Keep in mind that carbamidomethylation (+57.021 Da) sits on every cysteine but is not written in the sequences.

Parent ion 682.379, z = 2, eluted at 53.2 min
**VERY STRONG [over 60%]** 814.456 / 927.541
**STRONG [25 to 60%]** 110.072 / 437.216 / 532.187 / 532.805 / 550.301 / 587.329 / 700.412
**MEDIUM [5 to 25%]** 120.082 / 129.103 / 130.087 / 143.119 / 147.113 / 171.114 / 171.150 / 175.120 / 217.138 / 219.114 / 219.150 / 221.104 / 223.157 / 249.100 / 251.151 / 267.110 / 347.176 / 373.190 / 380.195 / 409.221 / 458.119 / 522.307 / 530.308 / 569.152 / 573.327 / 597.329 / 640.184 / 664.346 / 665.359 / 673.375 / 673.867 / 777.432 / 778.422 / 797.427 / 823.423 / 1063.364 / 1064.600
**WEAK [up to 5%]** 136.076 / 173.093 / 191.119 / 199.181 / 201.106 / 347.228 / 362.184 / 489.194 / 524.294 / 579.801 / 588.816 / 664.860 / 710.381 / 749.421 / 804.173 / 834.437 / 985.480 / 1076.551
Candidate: GLEHLNLGGNAIR
Certainty: 0.99
Modified residues: none
Share of listed intensity explained: 69%
From protein: Leucine-rich repeats and immunoglobulin-like domains protein 1 (LRIG1, Q96JA1)
Species: Homo sapiens
Precursor neutral mass: 1362.743 Da
Order not fixed by the main ion series: G1-L2, G9-A11
Peak assignments: 110.072 (Imm-H), 143.119 (a2), 171.114 (b2), 175.120 (y1), 223.157 (int(HL-CO)), 249.100 (int(EH-H2O)), 251.151 (int(HL)), 267.110 (int(EH)), 362.184 (int(LEH-H2O)), 380.195 (int(LEH)), 409.221 (a4), 437.216 (b4), 522.307 (a5), 524.294 (y10-NH3^2+), 530.308 (y5), 532.805 (y10^2+), 550.301 (b5), 587.329 (y6), 588.816 (y11-NH3^2+), 597.329 (y11^2+), 664.346 (b6), 673.375 (parent-H2O^2+), 673.867 (parent-NH3^2+), 700.412 (y7), 777.432 (b7), 797.427 (y8-NH3), 814.456 (y8), 927.541 (y9), 1064.600 (y10), 1076.551 (b11)

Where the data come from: The sample comes from Homo sapiens. Precursors were fragmented using HCD.